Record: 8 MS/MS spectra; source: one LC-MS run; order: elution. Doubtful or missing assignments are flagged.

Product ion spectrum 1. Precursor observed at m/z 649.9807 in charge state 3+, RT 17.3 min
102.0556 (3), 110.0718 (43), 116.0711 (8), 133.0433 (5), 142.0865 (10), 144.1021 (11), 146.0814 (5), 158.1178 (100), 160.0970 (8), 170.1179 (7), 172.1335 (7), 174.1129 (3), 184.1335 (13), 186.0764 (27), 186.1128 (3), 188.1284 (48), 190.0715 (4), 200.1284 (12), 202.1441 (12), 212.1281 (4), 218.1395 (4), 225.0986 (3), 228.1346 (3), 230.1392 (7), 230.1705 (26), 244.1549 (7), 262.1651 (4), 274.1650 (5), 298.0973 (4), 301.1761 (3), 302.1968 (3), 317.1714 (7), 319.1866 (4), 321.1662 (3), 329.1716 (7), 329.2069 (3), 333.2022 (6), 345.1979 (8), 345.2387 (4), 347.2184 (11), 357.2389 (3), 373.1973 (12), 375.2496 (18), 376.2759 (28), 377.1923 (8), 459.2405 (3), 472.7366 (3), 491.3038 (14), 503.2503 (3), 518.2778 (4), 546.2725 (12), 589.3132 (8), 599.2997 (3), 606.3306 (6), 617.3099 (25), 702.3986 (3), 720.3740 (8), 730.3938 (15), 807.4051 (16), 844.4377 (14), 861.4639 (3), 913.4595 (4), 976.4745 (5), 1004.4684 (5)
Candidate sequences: {"[TMT6plex]-DNSALNC[Carbamidomethyl]HSNDDK[TMT6plex]": "confident, 99%"}
Mods: a TMT 6/10/11-plex tag on the N-terminus, carbamidomethylation on C7 and a TMT 6/10/11-plex tag on K13
Molecular formula: C72[13C]8H128N22[15N]2O30S
Theoretical neutral mass: 1946.9158 Da
Precursor error: +2.3 ppm
Order taken from the database: none
Peak labels: y1 376.2759, y2 491.3038, y3 606.3306, y4 720.3740, y5 807.4051, y6++ 472.7366, b1 345.1979, b2 459.2405, b3 546.2725, b4 617.3099, b5 730.3938, b6 844.4377, b7 1004.4684, b4-H2O 599.2997, a3 518.2778, a4 589.3132, a5 702.3986, a7 976.4745, Imm-H 110.0718, Imm-C(cam) 133.0433, cleaved tag 230.1705

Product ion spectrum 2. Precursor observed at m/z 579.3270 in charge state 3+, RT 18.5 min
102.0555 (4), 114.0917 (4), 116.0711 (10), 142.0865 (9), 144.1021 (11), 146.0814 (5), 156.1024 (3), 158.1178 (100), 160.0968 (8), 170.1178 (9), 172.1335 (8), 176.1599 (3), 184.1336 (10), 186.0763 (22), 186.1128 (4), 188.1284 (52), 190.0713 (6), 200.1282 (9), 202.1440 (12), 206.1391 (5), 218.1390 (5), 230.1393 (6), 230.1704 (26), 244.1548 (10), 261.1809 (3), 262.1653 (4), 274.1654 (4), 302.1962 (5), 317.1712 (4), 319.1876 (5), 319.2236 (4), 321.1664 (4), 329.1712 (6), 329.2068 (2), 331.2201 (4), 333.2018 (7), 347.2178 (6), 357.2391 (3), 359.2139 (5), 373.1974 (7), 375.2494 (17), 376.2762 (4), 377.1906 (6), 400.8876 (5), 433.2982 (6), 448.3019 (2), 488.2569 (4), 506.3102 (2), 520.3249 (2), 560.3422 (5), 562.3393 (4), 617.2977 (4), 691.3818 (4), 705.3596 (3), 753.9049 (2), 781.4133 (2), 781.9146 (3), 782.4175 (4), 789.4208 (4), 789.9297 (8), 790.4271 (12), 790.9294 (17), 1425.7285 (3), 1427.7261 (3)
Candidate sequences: {"[TMT6plex]-EEEAK[TMT6plex]EEGK[TMT6plex]": "fairly confident, 90%"}
Mods: a TMT 6/10/11-plex tag on the N-terminus, a TMT 6/10/11-plex tag on K5 and a TMT 6/10/11-plex tag on K9
Molecular formula: C66[13C]12H129N14[15N]3O26
Theoretical neutral mass: 1734.9608 Da
Precursor error: -1.0 ppm
Order taken from the database: A4-K5
Peak labels: y1 376.2762, y2 433.2982, y3 562.3393, y4 691.3818, y6++ 560.3422, b1 359.2139, b2 488.2569, b3 617.2977, a1 331.2201, Imm-E 102.0555, cleaved tag 230.1704

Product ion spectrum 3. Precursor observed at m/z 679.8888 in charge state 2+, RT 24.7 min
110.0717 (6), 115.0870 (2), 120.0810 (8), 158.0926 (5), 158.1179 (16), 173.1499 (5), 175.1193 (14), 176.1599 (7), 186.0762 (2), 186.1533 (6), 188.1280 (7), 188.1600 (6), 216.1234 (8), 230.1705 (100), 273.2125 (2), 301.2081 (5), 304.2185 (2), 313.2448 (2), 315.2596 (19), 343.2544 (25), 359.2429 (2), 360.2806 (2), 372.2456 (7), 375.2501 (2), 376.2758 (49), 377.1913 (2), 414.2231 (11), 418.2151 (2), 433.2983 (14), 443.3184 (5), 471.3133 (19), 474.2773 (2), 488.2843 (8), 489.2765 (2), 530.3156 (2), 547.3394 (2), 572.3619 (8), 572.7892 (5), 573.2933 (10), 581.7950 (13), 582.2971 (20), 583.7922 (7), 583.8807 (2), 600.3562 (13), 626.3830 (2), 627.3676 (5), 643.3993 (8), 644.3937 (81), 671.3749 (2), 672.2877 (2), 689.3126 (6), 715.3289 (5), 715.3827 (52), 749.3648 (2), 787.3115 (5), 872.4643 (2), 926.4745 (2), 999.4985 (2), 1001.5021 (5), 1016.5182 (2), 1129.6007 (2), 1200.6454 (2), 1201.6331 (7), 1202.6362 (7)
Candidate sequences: {"[TMT6plex]-IQEDPNGK[TMT6plex]": "confident, 99%"}
Mods: a TMT 6/10/11-plex tag on the N-terminus and a TMT 6/10/11-plex tag on K8
Molecular formula: C53[13C]8H101N13[15N]2O19
Theoretical neutral mass: 1357.7607 Da
Precursor error: +1.7 ppm
Order taken from the database: none
Peak labels: y1 376.2758, y2 433.2983, y3 547.3394, y4 644.3937, y7 1016.5182, b1 343.2544, b2 471.3133, b3 600.3562, b4 715.3827, b6 926.4745, y3-NH3 530.3156, y4-H2O 626.3830, y4-NH3 627.3676, y7-NH3 999.4985, a1 315.2596, a2 443.3184, a3 572.3619, precursor-NH3++ 671.3749, cleaved tag 230.1705

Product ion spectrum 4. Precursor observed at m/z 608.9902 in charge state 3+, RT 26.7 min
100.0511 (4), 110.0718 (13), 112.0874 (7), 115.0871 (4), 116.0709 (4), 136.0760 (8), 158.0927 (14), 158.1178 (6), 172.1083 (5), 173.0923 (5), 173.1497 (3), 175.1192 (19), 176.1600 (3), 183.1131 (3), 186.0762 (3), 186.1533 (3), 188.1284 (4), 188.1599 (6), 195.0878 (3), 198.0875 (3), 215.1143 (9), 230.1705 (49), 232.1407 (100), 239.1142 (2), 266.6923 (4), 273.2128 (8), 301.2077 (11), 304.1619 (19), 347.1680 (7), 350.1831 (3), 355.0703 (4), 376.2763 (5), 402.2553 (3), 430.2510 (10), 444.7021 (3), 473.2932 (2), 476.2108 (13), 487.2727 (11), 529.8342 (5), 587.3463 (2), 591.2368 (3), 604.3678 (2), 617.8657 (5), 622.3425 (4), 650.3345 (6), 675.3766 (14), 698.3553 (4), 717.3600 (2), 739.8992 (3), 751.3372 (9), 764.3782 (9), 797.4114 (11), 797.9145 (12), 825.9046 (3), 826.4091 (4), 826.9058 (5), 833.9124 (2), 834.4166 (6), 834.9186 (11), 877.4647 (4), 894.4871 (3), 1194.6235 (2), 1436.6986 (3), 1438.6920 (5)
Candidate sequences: {"[TMT6plex]-AEGYNLK[TMT6plex]DEDGR": "confident, 99%"}
Mods: a TMT 6/10/11-plex tag on the N-terminus and a TMT 6/10/11-plex tag on K7
Molecular formula: C72[13C]8H127N19[15N]2O27
Theoretical neutral mass: 1823.9419 Da
Precursor error: +3.7 ppm
Order taken from the database: none
Peak labels: y1 175.1192, y2 232.1407, y3 347.1680, y4 476.2108, y5 591.2368, y10++ 698.3553, b1 301.2077, b2 430.2510, b3 487.2727, b4 650.3345, b5 764.3782, b6 877.4647, b7++ 617.8657, b8++ 675.3766, b9++ 739.8992, b10++ 797.4114, y1-NH3 158.0927, y2-NH3 215.1143, a1 273.2128, a2 402.2553, a4 622.3425, K[TMT6plex]D internal 473.2932, K[TMT6plex]DED internal 717.3600, Imm-R-NH3 112.0874, Imm-Y 136.0760, cleaved tag 230.1705, b10++ iso1 797.9145

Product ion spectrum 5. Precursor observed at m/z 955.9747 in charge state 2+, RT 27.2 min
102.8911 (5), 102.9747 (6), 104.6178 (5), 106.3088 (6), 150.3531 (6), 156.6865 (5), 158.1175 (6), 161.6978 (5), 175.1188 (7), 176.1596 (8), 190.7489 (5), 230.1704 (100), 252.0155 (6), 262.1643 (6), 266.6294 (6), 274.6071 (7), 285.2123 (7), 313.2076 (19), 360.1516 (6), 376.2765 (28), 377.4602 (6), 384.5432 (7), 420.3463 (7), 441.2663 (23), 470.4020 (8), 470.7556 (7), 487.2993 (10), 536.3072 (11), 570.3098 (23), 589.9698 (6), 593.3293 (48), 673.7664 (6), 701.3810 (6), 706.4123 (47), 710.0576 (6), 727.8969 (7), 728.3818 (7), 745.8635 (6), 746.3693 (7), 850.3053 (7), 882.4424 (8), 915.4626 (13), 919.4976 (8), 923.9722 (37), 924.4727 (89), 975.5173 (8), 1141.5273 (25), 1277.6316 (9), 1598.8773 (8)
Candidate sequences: {"[TMT6plex]-M[Oxidation]QEGTGSGPDIGC[Carbamidomethyl]K[TMT6plex]": "fairly confident, 90%"}
Mods: a TMT 6/10/11-plex tag on the N-terminus, oxidation on M1, carbamidomethylation on C13 and a TMT 6/10/11-plex tag on K14
Molecular formula: C72[13C]8H133N19[15N]2O28S2
Theoretical neutral mass: 1909.9279 Da
Precursor error: +3.6 ppm
Order taken from the database: M1-E3, G4-S7, G8-D10
Peak labels: y1 376.2765, y2 536.3072, y3 593.3293, y4 706.4123, y7 975.5173, y11 1277.6316, b2-CH4SO 441.2663, b3-CH4SO 570.3098, b5-CH4SO 728.3818, b10-CH4SO 1141.5273, precursor-CH4SO++ 923.9722, cleaved tag 230.1704

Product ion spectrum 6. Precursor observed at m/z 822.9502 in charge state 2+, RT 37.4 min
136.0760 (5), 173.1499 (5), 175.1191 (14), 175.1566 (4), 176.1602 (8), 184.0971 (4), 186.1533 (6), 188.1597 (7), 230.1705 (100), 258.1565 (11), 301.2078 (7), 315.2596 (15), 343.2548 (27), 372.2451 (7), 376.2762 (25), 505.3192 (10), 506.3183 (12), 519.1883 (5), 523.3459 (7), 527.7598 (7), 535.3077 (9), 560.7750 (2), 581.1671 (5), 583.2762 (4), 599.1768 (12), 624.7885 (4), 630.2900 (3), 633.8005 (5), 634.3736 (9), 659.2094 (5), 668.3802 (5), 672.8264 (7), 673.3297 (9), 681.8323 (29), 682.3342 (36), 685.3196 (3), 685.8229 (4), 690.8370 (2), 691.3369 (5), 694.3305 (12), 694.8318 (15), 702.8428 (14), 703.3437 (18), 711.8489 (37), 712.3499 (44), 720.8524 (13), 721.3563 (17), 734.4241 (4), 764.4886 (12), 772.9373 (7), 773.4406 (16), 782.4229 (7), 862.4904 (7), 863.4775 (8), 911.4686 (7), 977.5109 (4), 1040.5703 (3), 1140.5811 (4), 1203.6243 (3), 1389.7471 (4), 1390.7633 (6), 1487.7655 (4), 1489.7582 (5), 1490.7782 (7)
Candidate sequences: no confident match

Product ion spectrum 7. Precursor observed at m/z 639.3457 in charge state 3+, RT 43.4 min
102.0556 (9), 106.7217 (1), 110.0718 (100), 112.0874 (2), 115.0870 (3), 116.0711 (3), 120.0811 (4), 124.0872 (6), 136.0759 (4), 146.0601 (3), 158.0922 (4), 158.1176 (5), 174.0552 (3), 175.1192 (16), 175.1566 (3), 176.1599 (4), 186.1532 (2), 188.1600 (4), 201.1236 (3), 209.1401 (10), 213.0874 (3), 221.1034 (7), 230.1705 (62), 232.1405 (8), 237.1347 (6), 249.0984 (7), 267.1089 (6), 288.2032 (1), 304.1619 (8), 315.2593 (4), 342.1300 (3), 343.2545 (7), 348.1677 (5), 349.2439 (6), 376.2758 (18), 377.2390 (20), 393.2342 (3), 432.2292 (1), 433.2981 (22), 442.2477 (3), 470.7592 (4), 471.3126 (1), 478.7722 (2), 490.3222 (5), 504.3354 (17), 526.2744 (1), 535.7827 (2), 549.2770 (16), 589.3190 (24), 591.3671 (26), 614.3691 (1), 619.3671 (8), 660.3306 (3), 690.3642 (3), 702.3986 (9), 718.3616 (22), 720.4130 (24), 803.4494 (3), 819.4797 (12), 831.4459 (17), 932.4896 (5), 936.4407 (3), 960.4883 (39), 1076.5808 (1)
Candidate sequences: {"[TMT6plex]-FPDELEHVESAGK[TMT6plex]": "confident, 99%"}
Mods: a TMT 6/10/11-plex tag on the N-terminus and a TMT 6/10/11-plex tag on K13
Molecular formula: C80[13C]8H136N18[15N]2O27
Theoretical neutral mass: 1915.0093 Da
Precursor error: +3.1 ppm
Order taken from the database: P2-D3
Peak labels: y1 376.2758, y2 433.2981, y3 504.3354, y4 591.3671, y5 720.4130, y6 819.4797, y7++ 478.7722, b1 377.2390, b3 589.3190, b4 718.3616, b5 831.4459, b6 960.4883, b7++ 549.2770, y5-H2O 702.3986, a1 349.2439, a4 690.3642, a5 803.4494, a6 932.4896, HV-CO internal 209.1401, PD internal 213.0874, HV internal 237.1347, EH-H2O internal 249.0984, EH internal 267.1089, PDE internal 342.1300, Imm-E 102.0556, Imm-H 110.0718, Imm-F 120.0811, cleaved tag 230.1705

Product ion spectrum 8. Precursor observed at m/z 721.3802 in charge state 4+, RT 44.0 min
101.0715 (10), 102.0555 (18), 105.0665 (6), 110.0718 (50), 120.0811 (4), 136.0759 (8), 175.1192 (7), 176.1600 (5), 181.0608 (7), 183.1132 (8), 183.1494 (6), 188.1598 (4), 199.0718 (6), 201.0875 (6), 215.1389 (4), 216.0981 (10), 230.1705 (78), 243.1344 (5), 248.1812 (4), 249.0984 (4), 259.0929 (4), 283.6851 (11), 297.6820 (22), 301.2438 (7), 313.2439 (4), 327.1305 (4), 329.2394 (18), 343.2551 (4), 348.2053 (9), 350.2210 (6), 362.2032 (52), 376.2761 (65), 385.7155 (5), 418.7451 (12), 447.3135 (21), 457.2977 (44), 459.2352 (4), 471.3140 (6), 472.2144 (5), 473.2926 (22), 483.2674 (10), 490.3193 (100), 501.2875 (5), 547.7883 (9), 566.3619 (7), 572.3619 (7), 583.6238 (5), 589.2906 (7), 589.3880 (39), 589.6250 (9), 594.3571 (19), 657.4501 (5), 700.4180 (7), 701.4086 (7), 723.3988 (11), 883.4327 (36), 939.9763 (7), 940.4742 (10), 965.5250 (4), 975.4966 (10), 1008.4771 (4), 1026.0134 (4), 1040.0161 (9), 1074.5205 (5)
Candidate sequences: {"[TMT6plex]-VQHELEEAEERADIAESQVNK[TMT6plex]": "confident, 99%"}
Mods: a TMT 6/10/11-plex tag on the N-terminus and a TMT 6/10/11-plex tag on K21
Molecular formula: C116[13C]8H202N32[15N]2O44
Theoretical neutral mass: 2881.4823 Da
Precursor error: +3.2 ppm
Order taken from the database: A8-D13, S17-Q18
Peak labels: y1 376.2761, y2 490.3193, y3 589.3880, b1 329.2394, b2 457.2977, b3 594.3571, b3++ 297.6820, b4 723.3988, b4++ 362.2032, b5++ 418.7451, b6 965.5250, b6++ 483.2674, b7++ 547.7883, b13++ 883.4327, b13+++ 589.2906, b14++ 939.9763, b15++ 975.4966, b16++ 1040.0161, y2-NH3 473.2926, y3-NH3 572.3619, y4-NH3 700.4180, b17-H2O++ 1074.5205, a1 301.2438, a3 566.3619, EA internal 201.0875, EL-CO internal 215.1389, SQ internal 216.0981, EL internal 243.1344, EE internal 259.0929, ERAD internal 472.2144, Imm-Q 101.0715, Imm-E 102.0555, Imm-H 110.0718, cleaved tag 230.1705, b13+++ iso1 589.6250, b14++ iso1 940.4742

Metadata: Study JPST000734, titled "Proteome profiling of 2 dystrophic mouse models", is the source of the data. Organism(s): Mus musculus. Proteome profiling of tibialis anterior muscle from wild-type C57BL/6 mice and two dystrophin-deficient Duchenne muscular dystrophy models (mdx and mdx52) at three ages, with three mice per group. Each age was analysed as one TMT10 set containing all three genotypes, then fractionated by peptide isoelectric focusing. Sample conditions: strain: C57BL/6 background; material: tibialis anterior muscle; health: mixed: healthy and Duchenne muscular dystrophy models; time: 80 weeks of age; multiplexed genotypes: wild type, mdx, mdx52 (3 mice each); fraction: IEF fraction 38. The protease used was trypsin. How were the spectra acquired? On Q Exactive, using HCD.